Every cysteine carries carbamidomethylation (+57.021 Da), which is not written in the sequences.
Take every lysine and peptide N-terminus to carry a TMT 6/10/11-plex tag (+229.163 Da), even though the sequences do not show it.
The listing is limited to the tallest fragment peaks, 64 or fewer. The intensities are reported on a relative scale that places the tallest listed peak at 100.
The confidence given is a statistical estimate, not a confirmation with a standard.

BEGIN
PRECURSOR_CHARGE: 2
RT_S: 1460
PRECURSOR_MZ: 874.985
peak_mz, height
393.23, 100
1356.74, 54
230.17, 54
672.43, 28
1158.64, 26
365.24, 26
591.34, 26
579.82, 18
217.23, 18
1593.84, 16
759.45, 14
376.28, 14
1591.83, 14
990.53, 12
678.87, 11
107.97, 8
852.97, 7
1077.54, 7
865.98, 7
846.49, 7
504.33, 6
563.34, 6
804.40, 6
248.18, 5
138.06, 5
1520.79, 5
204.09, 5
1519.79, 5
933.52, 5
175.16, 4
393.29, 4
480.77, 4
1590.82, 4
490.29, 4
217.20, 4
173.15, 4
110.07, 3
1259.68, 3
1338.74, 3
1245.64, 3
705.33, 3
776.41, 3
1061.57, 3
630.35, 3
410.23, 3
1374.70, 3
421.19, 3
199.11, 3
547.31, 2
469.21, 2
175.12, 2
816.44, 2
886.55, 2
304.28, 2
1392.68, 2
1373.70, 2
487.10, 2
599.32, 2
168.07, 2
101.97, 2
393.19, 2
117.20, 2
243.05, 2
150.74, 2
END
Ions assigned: 376.28 (y1), 504.33 (y2), 672.43 (y4), 759.45 (y5), 846.49 (y6), 933.52 (y7), 990.53 (y8), 1061.57 (y9), 1158.64 (y10), 579.82 (y10(2+)), 1259.68 (y11), 630.35 (y11(2+)), 1356.74 (y12), 678.87 (y12(2+)), 393.23 (b1), 490.29 (b2), 591.34 (b3), 816.44 (b6), 1077.54 (b9), 1245.64 (b11), 1373.70 (b12), 1338.74 (y12-H2O), 365.24 (a1), 563.34 (a3), 865.98 (precursor-H2O(2+)), 199.11 (int(PT)), 230.17 (whole tag), 1374.70 (b12 M+1)
Possible peptides:
1) YPTPAGSSSPAQK | 99%
Chemical formula: C72[13C]8H127N17[15N]2O24
Cleavages seen: 11 of 12
Protein: Poly (ADP-ribose) polymerase family, member 9 (Parp9, A0A8I6AD67)
Location: 162-174
Taxon: Rattus norvegicus
Observed mass: 1747.955 Da
Order not fixed by the main ion series: P10-A11

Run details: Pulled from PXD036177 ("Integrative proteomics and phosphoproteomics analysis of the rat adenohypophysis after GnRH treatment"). Sampled organism(s): Rattus norvegicus. The sample: material: adenohypophysis; multiplexed conditions: negative control and GnRH (gonadorelin) treated. Digestion was done with trypsin. These are HCD spectra acquired on Q Exactive HF.